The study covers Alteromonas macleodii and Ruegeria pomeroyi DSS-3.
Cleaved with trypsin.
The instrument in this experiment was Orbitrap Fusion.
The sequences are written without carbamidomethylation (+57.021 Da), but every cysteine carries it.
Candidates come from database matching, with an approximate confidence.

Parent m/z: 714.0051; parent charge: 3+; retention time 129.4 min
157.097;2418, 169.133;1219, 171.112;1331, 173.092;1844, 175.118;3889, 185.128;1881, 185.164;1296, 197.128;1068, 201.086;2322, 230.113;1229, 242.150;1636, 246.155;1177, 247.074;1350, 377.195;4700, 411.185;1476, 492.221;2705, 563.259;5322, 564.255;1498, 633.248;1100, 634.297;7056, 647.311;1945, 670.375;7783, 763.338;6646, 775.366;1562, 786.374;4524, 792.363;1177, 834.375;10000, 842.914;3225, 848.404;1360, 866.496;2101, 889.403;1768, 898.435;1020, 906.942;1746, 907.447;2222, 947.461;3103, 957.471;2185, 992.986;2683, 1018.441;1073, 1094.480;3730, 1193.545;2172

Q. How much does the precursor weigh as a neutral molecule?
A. Using (m/z − 1.00728) × 3, the mass is 2138.993 Da.

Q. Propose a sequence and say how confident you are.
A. LGYQTGLDMDVIAEAADMAR
Match probability: 99%
Also possible: none close

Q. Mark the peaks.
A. 171.112 [b2], 173.092 [AE-CO internal], 175.118 [y1], 185.128 [IA internal], 201.086 [AE internal], 230.113 [QT internal], 246.155 [y2], 247.074 [DM internal], 377.195 [y3], 492.221 [y4], 563.259 [y5], 634.297 [y6], 763.338 [y7], 834.375 [y8], 947.461 [y9], 1094.480 [b10], 1193.545 [b11]

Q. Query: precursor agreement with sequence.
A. Against the calculated m/z of 714.0065, the error is -1.9 ppm.

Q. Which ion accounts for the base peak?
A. mz=834.375; ion=y8; description=the last 8 residues (AEAADMAR), charge 1+